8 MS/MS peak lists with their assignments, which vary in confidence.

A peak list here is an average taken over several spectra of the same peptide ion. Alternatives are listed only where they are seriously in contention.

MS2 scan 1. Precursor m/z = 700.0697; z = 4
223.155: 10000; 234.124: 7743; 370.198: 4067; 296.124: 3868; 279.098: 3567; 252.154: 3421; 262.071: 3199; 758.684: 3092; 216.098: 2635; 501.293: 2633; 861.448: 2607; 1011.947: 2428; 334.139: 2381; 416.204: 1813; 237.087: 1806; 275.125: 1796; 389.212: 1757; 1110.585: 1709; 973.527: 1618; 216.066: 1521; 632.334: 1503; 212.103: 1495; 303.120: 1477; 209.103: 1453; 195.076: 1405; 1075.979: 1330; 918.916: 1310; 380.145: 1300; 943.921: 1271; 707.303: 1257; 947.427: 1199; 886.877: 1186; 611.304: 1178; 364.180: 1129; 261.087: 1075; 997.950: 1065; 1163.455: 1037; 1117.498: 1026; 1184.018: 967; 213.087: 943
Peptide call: LHHIMLDIHHAC(cam)VEHGGEGEQTNY - 60%
Peak labels: y2 (296.124) | b4 (501.293) | b5 (632.334) | b8 (973.527) | b9 (1110.585) | y2-NH3 (279.098) | y3-NH3 (380.145) | b3-H2O (370.198) | a2 (223.155)

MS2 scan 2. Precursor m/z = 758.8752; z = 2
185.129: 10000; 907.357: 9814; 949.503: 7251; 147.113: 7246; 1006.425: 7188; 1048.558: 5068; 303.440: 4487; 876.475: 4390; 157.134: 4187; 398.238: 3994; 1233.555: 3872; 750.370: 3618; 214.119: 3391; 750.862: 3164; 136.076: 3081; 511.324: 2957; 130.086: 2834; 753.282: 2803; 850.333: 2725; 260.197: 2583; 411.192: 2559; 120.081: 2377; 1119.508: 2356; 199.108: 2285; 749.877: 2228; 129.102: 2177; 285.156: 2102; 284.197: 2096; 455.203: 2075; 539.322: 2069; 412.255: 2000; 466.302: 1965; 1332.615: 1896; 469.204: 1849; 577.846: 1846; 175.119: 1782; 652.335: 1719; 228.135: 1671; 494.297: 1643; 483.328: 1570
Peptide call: LAVNLVGPHYFDGD - 99%
Theoretical neutral mass: 1515.7358 Da | Share of listed intensity explained: 60%
Peak labels: y6 (753.282) | y7 (850.333) | y8 (907.357) | y9 (1006.425) | y10 (1119.508) | y11 (1233.555) | y12 (1332.615) | b2 (185.129) | b3 (284.197) | b4 (398.238) | b5 (511.324) | b5-NH3 (494.297) | a2 (157.134) | a5 (483.328) | precursor-H2O^2 (749.877) | precursor-NH3^2 (750.370) | int. VN (214.119) | int. NL (228.135) | int. AVN (285.156) | int. GPHY (455.203) | imm(F) (120.081) | imm(Y) (136.076) | precursor-NH3^2 isotope (750.862)

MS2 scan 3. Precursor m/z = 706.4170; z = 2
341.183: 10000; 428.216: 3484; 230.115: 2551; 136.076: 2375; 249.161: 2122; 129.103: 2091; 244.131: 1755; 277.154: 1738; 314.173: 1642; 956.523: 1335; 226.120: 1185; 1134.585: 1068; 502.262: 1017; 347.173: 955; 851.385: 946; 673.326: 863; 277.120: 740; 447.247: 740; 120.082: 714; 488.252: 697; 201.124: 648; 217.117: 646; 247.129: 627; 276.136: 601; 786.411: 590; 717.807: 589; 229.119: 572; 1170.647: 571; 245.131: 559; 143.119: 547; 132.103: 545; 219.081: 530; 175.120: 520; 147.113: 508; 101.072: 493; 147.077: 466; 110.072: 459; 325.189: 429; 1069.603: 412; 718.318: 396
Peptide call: KLTIGLIGNPNSGK - 90%
Theoretical neutral mass: 1410.8195 Da | Share of listed intensity explained: 15%
Peak labels: y1 (147.113) | y5 (502.262) | y7 (673.326) | y8 (786.411) | y10 (956.523) | y11 (1069.603) | y12 (1170.647) | y1-H2O (129.103)

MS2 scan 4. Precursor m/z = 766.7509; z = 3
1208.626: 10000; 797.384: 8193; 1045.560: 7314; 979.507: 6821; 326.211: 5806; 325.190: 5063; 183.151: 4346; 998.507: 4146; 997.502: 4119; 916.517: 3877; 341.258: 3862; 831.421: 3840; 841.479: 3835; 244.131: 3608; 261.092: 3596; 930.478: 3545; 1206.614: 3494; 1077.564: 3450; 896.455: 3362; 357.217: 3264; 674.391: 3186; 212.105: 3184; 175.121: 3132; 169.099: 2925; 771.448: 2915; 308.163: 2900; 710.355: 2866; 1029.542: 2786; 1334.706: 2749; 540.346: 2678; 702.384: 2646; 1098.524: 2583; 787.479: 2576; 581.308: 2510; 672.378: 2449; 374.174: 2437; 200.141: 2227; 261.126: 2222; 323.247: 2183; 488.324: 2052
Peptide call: KLVPYYTVKEFVESLETPR - 90%
Theoretical neutral mass: 2297.2307 Da | Share of listed intensity explained: 24%
Peak labels: y1 (175.121) | y6 (702.384) | y7 (831.421) | y9 (1077.564) | y10 (1206.614) | y11 (1334.706) | y16^2 (979.507) | b3 (341.258) | b3-H2O (323.247) | int. VKE (357.217)

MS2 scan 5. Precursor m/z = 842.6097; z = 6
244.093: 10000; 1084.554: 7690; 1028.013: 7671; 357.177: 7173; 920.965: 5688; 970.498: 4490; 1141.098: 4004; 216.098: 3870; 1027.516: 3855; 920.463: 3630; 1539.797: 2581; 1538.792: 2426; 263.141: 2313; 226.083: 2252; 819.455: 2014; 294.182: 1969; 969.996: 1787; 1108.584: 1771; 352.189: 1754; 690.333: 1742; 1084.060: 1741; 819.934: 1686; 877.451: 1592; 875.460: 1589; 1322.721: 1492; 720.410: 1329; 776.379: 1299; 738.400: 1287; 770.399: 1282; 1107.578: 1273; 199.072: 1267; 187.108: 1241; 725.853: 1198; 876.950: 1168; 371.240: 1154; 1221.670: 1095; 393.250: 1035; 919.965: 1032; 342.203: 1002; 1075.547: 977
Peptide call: KISPFFVPSTIVN(deam)MVAGHLTIMYGLRGPSISIATAC(cam)TSGVHNIGHAAR - 60%
Peak labels: y7 (738.400) | y8 (875.460) | y13^2 (690.333) | y14^2 (725.853) | y15^2 (776.379) | b6 (720.410)

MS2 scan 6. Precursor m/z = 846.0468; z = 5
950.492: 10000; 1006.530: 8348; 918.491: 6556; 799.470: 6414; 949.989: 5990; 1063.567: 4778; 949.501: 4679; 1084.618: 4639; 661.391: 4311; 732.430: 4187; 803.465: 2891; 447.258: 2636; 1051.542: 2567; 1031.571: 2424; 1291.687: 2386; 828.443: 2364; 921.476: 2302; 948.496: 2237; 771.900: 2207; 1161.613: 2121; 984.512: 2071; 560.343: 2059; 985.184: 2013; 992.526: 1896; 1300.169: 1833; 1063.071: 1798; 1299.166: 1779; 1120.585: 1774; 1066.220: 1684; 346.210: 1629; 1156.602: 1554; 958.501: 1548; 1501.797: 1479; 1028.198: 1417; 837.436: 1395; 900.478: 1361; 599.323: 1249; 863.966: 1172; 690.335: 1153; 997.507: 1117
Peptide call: KVEVMNTDAEGRLVLADGLIDASAQKPEMIIDAATLTGAAK - 99%
Theoretical neutral mass: 4225.1974 Da | Share of listed intensity explained: 67%
Peak labels: y4 (346.210) | y5 (447.258) | y6 (560.343) | y7 (661.391) | y8 (732.430) | y9 (803.465) | y10 (918.491) | y11 (1031.571) | y15 (1501.797) | y21^2 (1051.542) | b14^2 (771.900) | b15^2 (828.443) | b16^2 (863.966) | b17^2 (921.476) | b18^2 (949.989) | b19^2 (1006.530) | b20^2 (1063.071) | b21^2 (1120.585) | b25^2 (1299.166) | b28^3 (984.512) | b29^3 (1028.198) | y10-H2O (900.478) | y19-H2O^2 (949.501) | b18^2 isotope (950.492)

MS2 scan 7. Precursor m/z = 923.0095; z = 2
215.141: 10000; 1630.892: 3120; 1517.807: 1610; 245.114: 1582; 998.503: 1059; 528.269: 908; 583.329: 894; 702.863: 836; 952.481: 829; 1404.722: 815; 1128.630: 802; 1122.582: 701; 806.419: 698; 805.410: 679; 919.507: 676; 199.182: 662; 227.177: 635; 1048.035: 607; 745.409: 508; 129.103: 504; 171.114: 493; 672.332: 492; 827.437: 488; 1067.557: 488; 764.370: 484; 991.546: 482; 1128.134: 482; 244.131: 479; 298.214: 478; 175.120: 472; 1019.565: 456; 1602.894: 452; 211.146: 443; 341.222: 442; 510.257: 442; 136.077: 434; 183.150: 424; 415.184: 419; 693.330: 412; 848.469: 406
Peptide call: LGLEDIAADLAAHNLLPV - 90%
Theoretical neutral mass: 1844.0044 Da | Share of listed intensity explained: 58%
Peak labels: y2 (215.141) | b2 (171.114) | b5 (528.269) | b14 (1404.722) | b14^2 (702.863) | b15 (1517.807) | b16 (1630.892) | b5-H2O (510.257) | a16 (1602.894) | int. LP-CO (183.150) | int. LL-CO (199.182) | int. LP (211.146) | int. LL (227.177) | int. NLL (341.222) | int. GLED (415.184)

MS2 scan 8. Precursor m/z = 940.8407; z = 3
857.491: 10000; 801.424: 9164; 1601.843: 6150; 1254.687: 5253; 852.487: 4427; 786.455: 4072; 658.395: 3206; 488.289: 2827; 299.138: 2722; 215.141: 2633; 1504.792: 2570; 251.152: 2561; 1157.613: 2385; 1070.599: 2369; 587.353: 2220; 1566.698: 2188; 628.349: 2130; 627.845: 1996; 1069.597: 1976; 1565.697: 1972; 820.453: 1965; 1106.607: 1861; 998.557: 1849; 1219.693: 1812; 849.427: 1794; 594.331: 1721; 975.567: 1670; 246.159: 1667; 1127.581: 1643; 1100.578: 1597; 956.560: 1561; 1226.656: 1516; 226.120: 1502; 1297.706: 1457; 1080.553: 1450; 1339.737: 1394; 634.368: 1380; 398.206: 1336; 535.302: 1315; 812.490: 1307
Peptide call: LHNGLVIVEMLPPIDVSQYGKDQVR - 90%
Theoretical neutral mass: 2819.5004 Da | Share of listed intensity explained: 33%
Peak labels: y9 (1080.553) | y13 (1504.792) | y14 (1601.843) | y14^2 (801.424) | b2 (251.152) | b5 (535.302) | b6 (634.368) | b9 (975.567) | b9^2 (488.289) | b10 (1106.607) | b11 (1219.693) | y5-NH3 (628.349)

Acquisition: The sample is from Escherichia coli. The peptide ions were fragmented by HCD.